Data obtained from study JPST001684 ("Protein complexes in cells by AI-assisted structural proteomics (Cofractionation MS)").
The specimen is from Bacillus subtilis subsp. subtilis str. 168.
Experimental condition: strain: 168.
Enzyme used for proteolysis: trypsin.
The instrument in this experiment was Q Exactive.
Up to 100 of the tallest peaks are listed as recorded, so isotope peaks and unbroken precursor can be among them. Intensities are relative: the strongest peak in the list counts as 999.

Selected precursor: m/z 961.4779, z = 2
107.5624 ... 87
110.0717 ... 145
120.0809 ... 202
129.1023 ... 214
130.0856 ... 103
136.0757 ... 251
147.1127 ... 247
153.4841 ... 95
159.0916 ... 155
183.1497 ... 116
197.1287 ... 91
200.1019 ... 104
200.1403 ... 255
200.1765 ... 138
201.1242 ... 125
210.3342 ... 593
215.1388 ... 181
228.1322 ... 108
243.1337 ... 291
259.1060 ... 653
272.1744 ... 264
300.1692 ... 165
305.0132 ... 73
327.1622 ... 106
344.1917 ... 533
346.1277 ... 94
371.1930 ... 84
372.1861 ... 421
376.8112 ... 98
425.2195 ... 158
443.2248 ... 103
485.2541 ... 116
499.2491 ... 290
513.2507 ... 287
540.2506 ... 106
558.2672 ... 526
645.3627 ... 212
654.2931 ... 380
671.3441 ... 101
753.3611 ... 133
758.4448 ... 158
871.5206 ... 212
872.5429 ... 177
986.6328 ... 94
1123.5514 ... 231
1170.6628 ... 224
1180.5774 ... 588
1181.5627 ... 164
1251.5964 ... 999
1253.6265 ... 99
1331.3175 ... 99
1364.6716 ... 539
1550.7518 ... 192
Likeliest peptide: GSNIWIAGGAELVNDFMK 99%
Chemical formula: C86H132N22O26S
Precursor error: +0.4 ppm
Intensity explained: 64%
Protein: Uncharacterized protein YwjB (ywjB, P45862)
Protein positions: 106-123
Order not fixed by the main ion series: G1-N3, G9-L12, F16-M17
Peak identities: 120.08 -> imm(F) | 129.10 -> y1-H2O | 130.09 -> y1-NH3 | 147.11 -> y1 | 159.09 -> imm(W) | 200.14 -> int. NI-CO | 215.14 -> int. EL-CO | 228.13 -> int. NI | 243.13 -> int. EL | 259.11 -> b3 | 272.17 -> int. IW-CO | 300.17 -> int. IW | 344.19 -> a4 | 371.19 -> int. GAEL | 372.19 -> b4 | 425.22 -> y3 | 540.25 -> y4 | 558.27 -> b5 | 654.29 -> y5 | 671.34 -> b6 | 753.36 -> y6 | 1123.55 -> y10 | 1180.58 -> y11 | 1251.60 -> y12 | 1364.67 -> y13 | 1550.75 -> y14